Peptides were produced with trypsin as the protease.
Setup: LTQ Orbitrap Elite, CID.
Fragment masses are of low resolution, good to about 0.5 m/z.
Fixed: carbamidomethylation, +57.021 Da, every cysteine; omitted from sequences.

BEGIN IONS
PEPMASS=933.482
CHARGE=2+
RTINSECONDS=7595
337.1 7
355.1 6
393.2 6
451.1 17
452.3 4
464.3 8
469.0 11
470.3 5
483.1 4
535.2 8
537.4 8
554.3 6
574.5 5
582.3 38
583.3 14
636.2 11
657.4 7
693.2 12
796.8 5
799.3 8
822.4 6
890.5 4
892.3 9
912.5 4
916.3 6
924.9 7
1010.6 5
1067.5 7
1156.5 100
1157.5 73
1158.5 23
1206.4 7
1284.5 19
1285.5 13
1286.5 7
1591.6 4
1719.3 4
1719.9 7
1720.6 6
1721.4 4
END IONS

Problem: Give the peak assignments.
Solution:
b4-H2O	337.1
b4	355.1
y3	393.2
b5-H2O	451.1
y4	464.3
b5	469.0
y5	535.2
a6	554.3
b6	582.3
b6 isotope	583.3
y6	636.2
b7-NH3	693.2
y7	799.3
y8	912.5
b10	1067.5
y10	1156.5
y10 isotope	1157.5
y11	1284.5
y11 isotope	1285.5
b16	1719.9

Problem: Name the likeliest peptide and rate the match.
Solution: [Gln->pyro-Glu]-QVGSNIKPFLYTAAMDK
Posterior probability: 0.99

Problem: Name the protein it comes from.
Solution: Penicillin-binding protein 1A (mrcA, P02918), residues 462 to 478.

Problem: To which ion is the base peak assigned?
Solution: The identity of the m/z 1156.5 peak is y10: the last 10 residues (PFLYTAAMDK), charge 1+.

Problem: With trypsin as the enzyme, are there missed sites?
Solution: No, none.